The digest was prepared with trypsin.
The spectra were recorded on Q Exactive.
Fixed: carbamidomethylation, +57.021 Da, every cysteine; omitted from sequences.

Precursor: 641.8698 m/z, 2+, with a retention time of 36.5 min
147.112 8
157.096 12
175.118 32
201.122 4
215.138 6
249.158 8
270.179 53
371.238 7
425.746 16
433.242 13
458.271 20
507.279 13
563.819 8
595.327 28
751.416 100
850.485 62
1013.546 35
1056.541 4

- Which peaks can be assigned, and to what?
  175.12 y1 +R
371.24 y3 +PV
458.27 y4 +S
595.33 y5 +H
751.42 y7 +GV
850.49 y8 +V
425.75 y8++
1013.55 y9 +Y
507.28 y9++
563.82 y10++ +L
157.10 b2 +GV
270.18 b3 +L
433.24 b4 +Y

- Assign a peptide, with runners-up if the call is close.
  - GVLYVGVHSPVR	99%

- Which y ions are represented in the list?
  y1, y3, y4, y5, y7, y8, y9 and y10.

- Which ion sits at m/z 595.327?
  Peak m/z 595.327 -> y5: the last 5 residues (HSPVR), charge 1+.